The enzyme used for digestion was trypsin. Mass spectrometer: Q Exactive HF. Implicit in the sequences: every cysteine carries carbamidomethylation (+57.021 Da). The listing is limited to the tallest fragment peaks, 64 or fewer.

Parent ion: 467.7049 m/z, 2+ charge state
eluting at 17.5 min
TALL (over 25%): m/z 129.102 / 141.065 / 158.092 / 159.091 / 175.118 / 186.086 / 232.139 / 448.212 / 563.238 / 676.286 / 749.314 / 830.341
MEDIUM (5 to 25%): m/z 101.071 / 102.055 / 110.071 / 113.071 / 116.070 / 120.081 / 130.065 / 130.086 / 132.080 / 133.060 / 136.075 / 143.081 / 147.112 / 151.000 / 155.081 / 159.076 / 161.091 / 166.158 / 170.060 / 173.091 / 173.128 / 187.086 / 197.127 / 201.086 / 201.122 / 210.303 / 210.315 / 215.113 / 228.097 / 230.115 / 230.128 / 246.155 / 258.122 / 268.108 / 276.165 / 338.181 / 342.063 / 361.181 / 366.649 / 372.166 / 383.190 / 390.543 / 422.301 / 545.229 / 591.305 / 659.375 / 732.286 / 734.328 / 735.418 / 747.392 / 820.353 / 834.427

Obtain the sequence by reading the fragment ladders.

Taking the precursor at m/z 467.7049 with its charge of 2+, we get a neutral mass of 933.395 Da.

Reading from the C-terminal end, the y series starts at water plus a proton (19.018):
y1 175.118: +156.100 = R
y2 232.139: +57.021 = G
y3 361.181: +129.042 = E
y4 448.212: +87.031 = S
y5 563.238: +115.026 = D
y6 749.314: +186.076 = W
y7 820.353: +71.039 = A
Intact peptide (MH+) less the final y ion: 114.05 = N

Take a proton (1.007) as the start and read the b series from the N-terminus:
b2 186.086: +185.079 = possibly A + N, or G + Q
b3 372.166: +186.080 = W

The peptide assignment is NAWDSEGR, for which the calculated mass is 933.394 Da.

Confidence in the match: high
Fragment matches: 102.06 [imm. E], 158.09 [a2], 159.09 [imm. W], 175.12 [y1], 186.09 [b2], 215.11 [y2-NH3], 230.13 [internal AW-CO], 232.14 [y2], 258.12 [internal AW], 361.18 [y3], 366.65 [y6-NH3^2], 372.17 [b3], 448.21 [y4], 545.23 [y5-H2O], 563.24 [y5], 732.29 [y6-NH3], 749.31 [y6], 820.35 [y7]